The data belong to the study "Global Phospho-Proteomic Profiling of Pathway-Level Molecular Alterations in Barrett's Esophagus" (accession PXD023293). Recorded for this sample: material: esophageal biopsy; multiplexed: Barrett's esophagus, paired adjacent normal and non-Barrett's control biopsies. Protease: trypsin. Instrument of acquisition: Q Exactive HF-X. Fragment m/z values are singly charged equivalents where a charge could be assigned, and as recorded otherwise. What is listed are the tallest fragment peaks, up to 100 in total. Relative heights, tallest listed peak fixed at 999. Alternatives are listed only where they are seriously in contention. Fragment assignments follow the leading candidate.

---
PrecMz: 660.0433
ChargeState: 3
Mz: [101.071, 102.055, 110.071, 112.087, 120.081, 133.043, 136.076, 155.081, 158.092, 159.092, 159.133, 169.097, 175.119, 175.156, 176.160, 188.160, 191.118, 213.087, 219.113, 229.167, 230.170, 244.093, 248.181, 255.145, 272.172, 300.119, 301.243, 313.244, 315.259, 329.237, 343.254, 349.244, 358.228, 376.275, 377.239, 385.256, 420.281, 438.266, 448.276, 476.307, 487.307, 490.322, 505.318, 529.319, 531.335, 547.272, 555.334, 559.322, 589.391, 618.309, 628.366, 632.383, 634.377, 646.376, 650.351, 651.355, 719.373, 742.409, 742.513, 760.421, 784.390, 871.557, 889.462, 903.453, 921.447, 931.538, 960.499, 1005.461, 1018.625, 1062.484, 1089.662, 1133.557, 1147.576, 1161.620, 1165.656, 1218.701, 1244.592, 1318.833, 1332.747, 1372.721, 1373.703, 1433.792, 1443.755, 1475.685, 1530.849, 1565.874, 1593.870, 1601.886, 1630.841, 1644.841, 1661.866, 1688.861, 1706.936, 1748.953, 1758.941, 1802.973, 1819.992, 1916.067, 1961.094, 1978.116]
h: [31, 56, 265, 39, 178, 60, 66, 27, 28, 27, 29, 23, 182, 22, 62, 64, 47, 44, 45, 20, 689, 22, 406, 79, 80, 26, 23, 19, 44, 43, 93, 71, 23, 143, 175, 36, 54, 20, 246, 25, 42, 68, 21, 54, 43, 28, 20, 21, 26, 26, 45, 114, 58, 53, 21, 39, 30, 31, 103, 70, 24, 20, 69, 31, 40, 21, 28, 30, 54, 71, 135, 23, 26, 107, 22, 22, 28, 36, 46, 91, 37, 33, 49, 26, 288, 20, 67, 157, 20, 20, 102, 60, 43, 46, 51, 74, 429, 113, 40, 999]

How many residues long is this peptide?
It has 13 residues.

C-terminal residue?
Residue: arginine (R).

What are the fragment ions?
102.06 -> imm E, 112.09 -> imm R-NH3, 120.08 -> imm F, 158.09 -> y1-NH3, 175.12 -> y1, 230.17 -> whole tag, 255.15 -> y2-NH3, 272.17 -> y2, 349.24 -> a1, 377.24 -> b1, 385.26 -> y3, 420.28 -> a2, 448.28 -> b2, 628.37 -> b4-H2O, 634.38 -> int. FEK(tmt), 646.38 -> b4, 742.41 -> b5-H2O, 742.51 -> y4, 760.42 -> b5, 871.56 -> y5, 889.46 -> b6, 960.50 -> b7, 1018.63 -> y6, 1089.66 -> y7, 1218.70 -> y8, 1332.75 -> y9, 1433.79 -> y10, 1530.85 -> y11, 1565.87 -> a10, 1593.87 -> b10, 1601.89 -> y12, 1978.12 -> prec

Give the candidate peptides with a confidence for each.
(tmt)-FAPTNEAFEK(tmt)LPR (prob. 0.99)

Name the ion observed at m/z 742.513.
At m/z 742.513 the ion is y4, which denotes the last 4 residues (KLPR), charge 1+.

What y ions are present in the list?
y1, y2, y3, y4, y5, y6, y7, y8, y9, y10, y11 and y12.

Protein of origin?
Periostin (POSTN, Q15063), residues 272 to 284.